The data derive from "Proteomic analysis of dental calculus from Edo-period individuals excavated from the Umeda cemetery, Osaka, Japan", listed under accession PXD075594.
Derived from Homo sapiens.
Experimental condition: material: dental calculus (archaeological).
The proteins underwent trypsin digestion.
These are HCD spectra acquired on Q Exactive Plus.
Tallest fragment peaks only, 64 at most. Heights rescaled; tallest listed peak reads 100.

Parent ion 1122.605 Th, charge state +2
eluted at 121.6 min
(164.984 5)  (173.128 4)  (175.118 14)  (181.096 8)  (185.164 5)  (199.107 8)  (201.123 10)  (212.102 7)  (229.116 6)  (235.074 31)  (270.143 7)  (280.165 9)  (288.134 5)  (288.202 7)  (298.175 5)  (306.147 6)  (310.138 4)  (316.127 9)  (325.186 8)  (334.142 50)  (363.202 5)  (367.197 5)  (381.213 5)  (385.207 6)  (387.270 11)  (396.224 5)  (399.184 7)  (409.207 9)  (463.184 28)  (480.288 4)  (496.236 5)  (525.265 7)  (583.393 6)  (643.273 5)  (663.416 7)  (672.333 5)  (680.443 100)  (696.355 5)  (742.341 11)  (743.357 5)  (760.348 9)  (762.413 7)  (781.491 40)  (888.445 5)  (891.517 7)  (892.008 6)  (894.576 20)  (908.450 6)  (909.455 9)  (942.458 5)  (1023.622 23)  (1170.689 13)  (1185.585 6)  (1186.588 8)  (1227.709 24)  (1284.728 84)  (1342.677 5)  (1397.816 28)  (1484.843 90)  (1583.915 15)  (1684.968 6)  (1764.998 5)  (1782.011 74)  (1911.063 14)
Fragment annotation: 175.118 (y1 +R), 288.202 (y2 +L), 387.270 (y3 +V), 583.393 (y5 +PV), 680.443 (y6 +P), 781.491 (y7 +T), 894.576 (y8 +I), 1023.622 (y9 +E), 1170.689 (y10 +F), 1227.709 (y11 +G), 1284.728 (y12 +G), 1397.816 (y13 +L), 1484.843 (y14 +S), 1583.915 (y15 +V), 1684.968 (y16 +T), 1782.011 (y17 +P), 891.517 (y17²⁺), 1911.063 (y18 +Q[+0.9840]), 235.074 (b2 +M[+15.9949]S), 334.142 (b3 +V), 463.184 (b4 +Q[+0.9840]), 760.348 (b7 +PTV), 663.416 (y6-NH3), 1764.998 (y17-NH3), 270.143 (b3-CH4SO), 316.127 (b3-H2O), 399.184 (b4-CH4SO), 496.236 (b5-CH4SO), 643.273 (b6-H2O), 696.355 (b7-CH4SO), 742.341 (b7-H2O), 942.458 (b9-H2O), 306.147 (a3), 173.128 (int. TV-CO), 181.096 (int. PT-H2O), 199.107 (int. PT), 201.123 (int. TV), 229.116 (int. VQ[+0.9840]), 280.165 (int. PTV-H2O), 298.175 (int. PTV), 385.207 (int. PTVS)
Matches:
- M[+15.9949]SVQ[+0.9840]PTVSLGGFEITPPVVLR (near certain)
Modifications: oxidation on M1 and deamidation on Q4
Formula: C101H166N24O31S
Calculated monoisotopic mass: 2243.1872 Da
Cleavages seen: 18 of 20
Protein match: Nucleophosmin (NPM1, P06748)
Organism: Homo sapiens
Order not shown by the fragments: M1-S2, P17-V18